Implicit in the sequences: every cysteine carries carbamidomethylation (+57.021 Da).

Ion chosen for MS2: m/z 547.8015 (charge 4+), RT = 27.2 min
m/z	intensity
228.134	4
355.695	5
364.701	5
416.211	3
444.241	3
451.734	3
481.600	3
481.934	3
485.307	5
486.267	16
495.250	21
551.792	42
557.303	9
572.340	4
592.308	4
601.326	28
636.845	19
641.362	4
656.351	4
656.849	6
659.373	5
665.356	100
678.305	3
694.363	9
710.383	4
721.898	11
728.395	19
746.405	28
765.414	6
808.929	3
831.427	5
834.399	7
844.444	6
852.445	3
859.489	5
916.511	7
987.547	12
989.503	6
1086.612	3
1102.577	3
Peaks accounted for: internal-GAV (228.134); b8-H2O(2+) (364.701); y8(2+) (416.211); y9(2+) (451.734); y15(3+) (481.600); y15(3+) M+1 (481.934); b5 (485.307); y5 (486.267); y10(2+) (495.250); y11(2+) (551.792); y6 (557.303); b6 (572.340); y12(2+) (601.326); y13(2+) (636.845); b7-H2O (641.362); y14-H2O(2+) (656.351); b7 (659.373); y14(2+) (665.356); y7 (694.363); y15(2+) (721.898); b8-H2O (728.395); b8 (746.405); y16(2+) (765.414); y17(2+) (808.929); y8 (831.427); y18(2+) (852.445); b9 (859.489); b10 (916.511); b11 (987.547); b12 (1086.612); y11 (1102.577)
Proposed peptide: SKGVLSSSLGAVLSAHHAPGNAK
Chance of being right: 0.99
Runners-up: -
Theoretical neutral mass: 2187.1760 Da | Intensity explained: 90% | Backbone bonds with an ion: 14 of 22 | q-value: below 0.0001 | Order taken from the database: S1-L5, P19-K23

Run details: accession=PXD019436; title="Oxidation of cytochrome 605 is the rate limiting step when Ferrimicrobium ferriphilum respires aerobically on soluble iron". Species sampled: Ferrimicrobium acidiphilum DSM 19497. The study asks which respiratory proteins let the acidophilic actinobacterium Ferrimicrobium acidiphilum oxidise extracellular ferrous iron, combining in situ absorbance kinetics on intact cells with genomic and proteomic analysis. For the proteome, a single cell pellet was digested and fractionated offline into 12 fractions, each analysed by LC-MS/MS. Conditions of this sample: strain: DSM 19497; material: cells. Protease: trypsin. These are HCD spectra acquired on Orbitrap Fusion.